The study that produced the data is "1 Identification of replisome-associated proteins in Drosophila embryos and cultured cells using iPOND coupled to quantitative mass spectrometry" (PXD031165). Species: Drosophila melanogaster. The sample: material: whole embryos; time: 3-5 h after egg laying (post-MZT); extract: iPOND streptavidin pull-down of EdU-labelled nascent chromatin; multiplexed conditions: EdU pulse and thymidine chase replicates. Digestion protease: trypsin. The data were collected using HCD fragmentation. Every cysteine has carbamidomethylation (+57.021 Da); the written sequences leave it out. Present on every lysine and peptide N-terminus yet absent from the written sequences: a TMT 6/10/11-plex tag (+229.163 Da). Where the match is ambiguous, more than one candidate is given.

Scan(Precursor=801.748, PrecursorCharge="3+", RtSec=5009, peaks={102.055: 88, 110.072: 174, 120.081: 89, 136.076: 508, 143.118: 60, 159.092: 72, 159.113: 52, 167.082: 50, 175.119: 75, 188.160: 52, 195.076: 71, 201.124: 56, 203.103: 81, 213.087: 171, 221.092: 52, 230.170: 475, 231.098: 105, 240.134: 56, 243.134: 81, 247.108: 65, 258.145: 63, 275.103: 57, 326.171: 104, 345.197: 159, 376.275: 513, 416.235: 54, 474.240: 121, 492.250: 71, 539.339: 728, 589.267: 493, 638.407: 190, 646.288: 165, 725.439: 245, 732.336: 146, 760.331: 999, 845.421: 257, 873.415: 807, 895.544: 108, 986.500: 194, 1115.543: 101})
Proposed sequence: DEDGNLLETEYGLSVYK, probability 0.99
Mods: only the fixed ones
Intensity explained: 87%
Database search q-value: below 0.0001
From protein: DNA replication licensing factor Mcm3 (Mcm3, Q9XYU1)
Residues: 175-191
Protein's organism: Drosophila melanogaster
Precursor neutral mass: 2402.222 Da
Order not shown by the fragments: T9-Y11, G12-L13
Matched peaks: 376.275 -> y1; 539.339 -> y2; 638.407 -> y3; 725.439 -> y4; 895.544 -> y6; 345.197 -> b1; 474.240 -> b2; 589.267 -> b3; 646.288 -> b4; 760.331 -> b5; 873.415 -> b6; 986.500 -> b7; 1115.543 -> b8; 732.336 -> a5; 845.421 -> a6; 201.124 -> internal LS; 203.103 -> internal ET-CO; 213.087 -> internal ET-H2O; 221.092 -> internal YG; 231.098 -> internal ET; 240.134 -> internal GLS-H2O; 243.134 -> internal LE; 258.145 -> internal GLS; 102.055 -> E immonium; 136.076 -> Y immonium; 230.170 -> intact tag